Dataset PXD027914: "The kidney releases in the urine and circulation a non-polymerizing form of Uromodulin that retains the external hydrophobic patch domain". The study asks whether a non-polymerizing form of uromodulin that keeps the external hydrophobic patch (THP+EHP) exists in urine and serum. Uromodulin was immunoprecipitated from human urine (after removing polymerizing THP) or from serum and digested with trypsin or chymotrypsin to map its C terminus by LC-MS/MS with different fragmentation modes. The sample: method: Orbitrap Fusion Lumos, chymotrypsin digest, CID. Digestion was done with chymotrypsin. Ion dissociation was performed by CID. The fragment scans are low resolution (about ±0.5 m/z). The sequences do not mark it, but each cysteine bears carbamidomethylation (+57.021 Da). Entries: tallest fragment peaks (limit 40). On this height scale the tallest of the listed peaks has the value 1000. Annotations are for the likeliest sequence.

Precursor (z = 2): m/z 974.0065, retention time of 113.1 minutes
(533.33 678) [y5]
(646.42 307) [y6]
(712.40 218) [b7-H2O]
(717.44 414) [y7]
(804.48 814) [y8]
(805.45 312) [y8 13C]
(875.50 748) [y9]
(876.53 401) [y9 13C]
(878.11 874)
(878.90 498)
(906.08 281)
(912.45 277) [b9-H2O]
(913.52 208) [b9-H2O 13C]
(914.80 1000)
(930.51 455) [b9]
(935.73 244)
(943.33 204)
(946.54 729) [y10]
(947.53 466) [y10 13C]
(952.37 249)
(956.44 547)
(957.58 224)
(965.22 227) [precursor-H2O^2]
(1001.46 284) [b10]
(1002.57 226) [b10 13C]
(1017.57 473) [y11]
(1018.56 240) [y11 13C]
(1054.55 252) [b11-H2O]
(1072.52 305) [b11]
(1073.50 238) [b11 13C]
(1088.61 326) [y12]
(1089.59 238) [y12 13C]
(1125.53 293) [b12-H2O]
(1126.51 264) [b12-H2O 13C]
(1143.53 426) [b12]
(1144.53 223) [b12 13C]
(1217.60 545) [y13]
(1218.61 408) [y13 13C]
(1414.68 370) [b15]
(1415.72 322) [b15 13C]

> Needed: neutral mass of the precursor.
Take the m/z, subtract 1.00728, multiply what remains by 2, and you get 1945.998 Da.

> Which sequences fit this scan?
1. ELTETGVEAAAASAISVART [confident]

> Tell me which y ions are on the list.
y5, y6, y7, y8, y9, y10, y11, y12 and y13.

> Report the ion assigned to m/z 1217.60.
It is y13 at m/z 1217.60: the last 13 residues (EAAAASAISVART), charge 1+.